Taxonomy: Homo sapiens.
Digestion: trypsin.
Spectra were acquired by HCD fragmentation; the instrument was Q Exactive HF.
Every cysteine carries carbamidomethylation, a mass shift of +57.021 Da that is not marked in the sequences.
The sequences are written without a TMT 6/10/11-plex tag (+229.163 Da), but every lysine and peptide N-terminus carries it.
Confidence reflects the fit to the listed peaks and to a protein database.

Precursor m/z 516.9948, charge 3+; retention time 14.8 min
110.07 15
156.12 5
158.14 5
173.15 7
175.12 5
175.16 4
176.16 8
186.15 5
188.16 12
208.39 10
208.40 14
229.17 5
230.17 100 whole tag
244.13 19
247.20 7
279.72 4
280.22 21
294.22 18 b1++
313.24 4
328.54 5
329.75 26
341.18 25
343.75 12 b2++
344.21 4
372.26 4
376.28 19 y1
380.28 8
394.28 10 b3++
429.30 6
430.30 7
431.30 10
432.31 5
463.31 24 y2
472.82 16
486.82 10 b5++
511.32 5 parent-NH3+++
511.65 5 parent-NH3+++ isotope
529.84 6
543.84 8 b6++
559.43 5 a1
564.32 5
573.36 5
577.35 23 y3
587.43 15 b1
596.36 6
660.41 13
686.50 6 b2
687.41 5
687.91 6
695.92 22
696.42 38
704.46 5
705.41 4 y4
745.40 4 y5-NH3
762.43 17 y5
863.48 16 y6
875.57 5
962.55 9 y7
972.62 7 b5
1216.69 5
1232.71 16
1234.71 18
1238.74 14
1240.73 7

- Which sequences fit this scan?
  KVTGQNSK (prob. 0.99)

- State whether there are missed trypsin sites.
  1 missed, following K1.

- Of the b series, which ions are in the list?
  b1, b2, b3, b5 and b6.

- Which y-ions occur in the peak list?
  y1, y2, y3, y4, y5, y6 and y7.